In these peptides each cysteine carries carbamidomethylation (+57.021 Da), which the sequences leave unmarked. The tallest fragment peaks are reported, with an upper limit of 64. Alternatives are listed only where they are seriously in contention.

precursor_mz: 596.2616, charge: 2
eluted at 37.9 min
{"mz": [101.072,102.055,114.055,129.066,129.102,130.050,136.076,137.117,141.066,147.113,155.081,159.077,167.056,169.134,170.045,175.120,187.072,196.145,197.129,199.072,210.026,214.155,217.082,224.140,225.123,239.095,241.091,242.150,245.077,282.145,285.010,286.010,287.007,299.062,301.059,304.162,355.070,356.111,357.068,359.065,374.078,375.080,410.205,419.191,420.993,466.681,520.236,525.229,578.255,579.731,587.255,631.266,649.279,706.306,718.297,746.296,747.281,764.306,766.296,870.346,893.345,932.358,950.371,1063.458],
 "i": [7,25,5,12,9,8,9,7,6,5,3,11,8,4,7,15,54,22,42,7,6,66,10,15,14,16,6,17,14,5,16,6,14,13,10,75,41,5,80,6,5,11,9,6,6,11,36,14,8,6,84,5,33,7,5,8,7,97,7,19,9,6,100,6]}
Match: QIGEN[Deamidated]ETDER
Certainty: near certain, 99%
Mods: deamidation on N5 | Molecular formula: C46H74N14O23 | Monoisotopic mass: 1190.5051 Da | Precursor error: +3.0 ppm | Bonds covered: 9 of 9 | Protein match: Talin-2 (TLN2, Q9Y4G6) | Residues: 657-666 | Species: Homo sapiens | Precursor neutral mass: 1190.509 Da | Order not fixed by the main ion series: none
Peak labels:
- 101.072: a1
- 102.055: immonium E
- 159.077: int GE-CO
- 175.120: y1
- 187.072: int GE
- 199.072: int TD-H2O
- 214.155: a2
- 217.082: int TD
- 224.140: b2-H2O
- 225.123: b2-NH3
- 242.150: b2
- 245.077: int EN[Deamidated]
- 282.145: b3-NH3
- 304.162: y2
- 410.205: b4-H2O
- 419.191: y3
- 466.681: y8-H2O++
- 520.236: y4
- 525.229: b5-H2O
- 587.255: precursor-H2O++
- 631.266: y5-H2O
- 649.279: y5
- 746.296: y6-H2O
- 747.281: y6-NH3
- 764.306: y6
- 870.346: b8-H2O
- 893.345: y7
- 932.358: y8-H2O
- 950.371: y8
- 1063.458: y9

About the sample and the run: Sampled organism(s): Homo sapiens. Recorded for this sample: material: prostate tissue, FFPE radical prostatectomy; extract: whole cell protein extract, FASP digest; method: super-SILAC spike-in, SAX fractionation, Q Exactive. Protease: trypsin. Fragmentation | HCD.